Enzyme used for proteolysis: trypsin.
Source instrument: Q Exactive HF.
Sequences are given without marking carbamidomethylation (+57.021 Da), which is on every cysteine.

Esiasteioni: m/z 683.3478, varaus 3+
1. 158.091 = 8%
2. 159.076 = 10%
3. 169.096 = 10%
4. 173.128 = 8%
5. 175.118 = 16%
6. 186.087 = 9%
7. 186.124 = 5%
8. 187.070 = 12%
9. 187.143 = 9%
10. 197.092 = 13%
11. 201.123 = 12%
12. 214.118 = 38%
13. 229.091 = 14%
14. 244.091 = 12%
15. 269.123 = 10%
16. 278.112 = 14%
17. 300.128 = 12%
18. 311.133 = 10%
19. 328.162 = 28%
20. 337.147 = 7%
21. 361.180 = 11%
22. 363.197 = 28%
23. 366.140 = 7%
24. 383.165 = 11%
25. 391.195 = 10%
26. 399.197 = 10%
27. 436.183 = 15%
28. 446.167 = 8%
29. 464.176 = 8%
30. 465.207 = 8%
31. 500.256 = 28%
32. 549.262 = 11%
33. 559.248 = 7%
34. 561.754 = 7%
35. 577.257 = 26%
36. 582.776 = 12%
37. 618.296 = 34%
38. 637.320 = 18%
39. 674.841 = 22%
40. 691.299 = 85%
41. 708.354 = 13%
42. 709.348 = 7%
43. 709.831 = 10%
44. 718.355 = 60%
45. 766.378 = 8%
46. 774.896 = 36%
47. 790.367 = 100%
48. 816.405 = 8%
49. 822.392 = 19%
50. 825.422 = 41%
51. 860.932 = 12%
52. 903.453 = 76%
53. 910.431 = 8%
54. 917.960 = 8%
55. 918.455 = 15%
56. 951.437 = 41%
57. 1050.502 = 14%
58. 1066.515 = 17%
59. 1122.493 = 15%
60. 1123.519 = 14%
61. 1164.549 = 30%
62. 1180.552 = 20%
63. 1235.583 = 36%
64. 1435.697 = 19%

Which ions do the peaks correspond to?
158.091 = y1-NH3 | 173.128 = internal-IS-CO | 175.118 = y1 | 186.087 = internal-NA | 186.124 = a2 | 197.092 = b2-NH3 | 201.123 = internal-IS | 214.118 = b2 | 229.091 = internal-NN | 244.091 = internal-EN | 300.128 = internal-NNA | 311.133 = b3-NH3 | 328.162 = b3 | 363.197 = y3 | 399.197 = b4 | 582.776 = y10 2+ | 618.296 = y11 2+ | 637.320 = y5 | 674.841 = y12 2+ | 708.354 = y6 | 709.348 = y13-H2O 2+ | 709.831 = y13-NH3 2+ | 718.355 = y13 2+ | 766.378 = b15-NH3 2+ | 774.896 = b15 2+ | 816.405 = y15-H2O 2+ | 822.392 = y7 | 825.422 = y15 2+ | 860.932 = y16 2+ | 917.960 = y17 2+ | 918.455 = y17 2+ 13C | 951.437 = y8 | 1050.502 = y9 | 1164.549 = y10 | 1235.583 = y11 | 1435.697 = y13

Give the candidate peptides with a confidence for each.
VNNATISIANVENAHHSTR - 99%

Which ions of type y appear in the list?
y1, y3, y5, y6, y7, y8, y9, y10, y11, y12, y13, y15, y16 and y17.

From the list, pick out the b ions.
b2, b3, b4 and b15.

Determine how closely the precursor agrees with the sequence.
theoretical_mz=683.3471; error=+1.0 ppm.

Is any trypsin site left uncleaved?
No, none.